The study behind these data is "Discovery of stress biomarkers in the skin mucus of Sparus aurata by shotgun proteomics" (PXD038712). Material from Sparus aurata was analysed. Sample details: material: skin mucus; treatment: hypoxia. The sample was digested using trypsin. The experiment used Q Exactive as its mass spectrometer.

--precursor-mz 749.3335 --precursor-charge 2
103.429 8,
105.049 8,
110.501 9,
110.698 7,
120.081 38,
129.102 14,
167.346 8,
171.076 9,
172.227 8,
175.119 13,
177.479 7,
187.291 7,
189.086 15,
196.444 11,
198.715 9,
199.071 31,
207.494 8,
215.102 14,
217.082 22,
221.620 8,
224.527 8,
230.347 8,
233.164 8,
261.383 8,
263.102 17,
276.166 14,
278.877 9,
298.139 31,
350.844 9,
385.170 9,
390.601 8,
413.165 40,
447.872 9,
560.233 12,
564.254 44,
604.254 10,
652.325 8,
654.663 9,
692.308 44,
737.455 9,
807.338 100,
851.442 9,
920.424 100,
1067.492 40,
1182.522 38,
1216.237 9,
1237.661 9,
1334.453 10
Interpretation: ESVDFLDQC[Carbamidomethyl]QTR
Confidence: almost certain, 99%
Not ruled out: none
Modified residues: carbamidomethylation on C9; Molecular formula: C61H96N18O24S; Precursor mass error: -2.7 ppm; Intensity explained: 69%; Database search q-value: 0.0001; Source protein: Signal transducer and activator of transcription (stat6, A0A671XTV0); Location: 220-231; Order not fixed by the main ion series: E1-S2, C9-Q10
Peak annotations:
- 175.119: y1
- 276.166: y2
- 564.254: y4
- 692.308: y5
- 807.338: y6
- 920.424: y7
- 1067.492: y8
- 1182.522: y9
- 217.082: b2
- 199.071: b2-18
- 298.139: b3-18
- 413.165: b4-18
- 560.233: b5-18
- 189.086: a2
- 215.102: internal VD
- 263.102: internal DF
- 120.081: imm(F)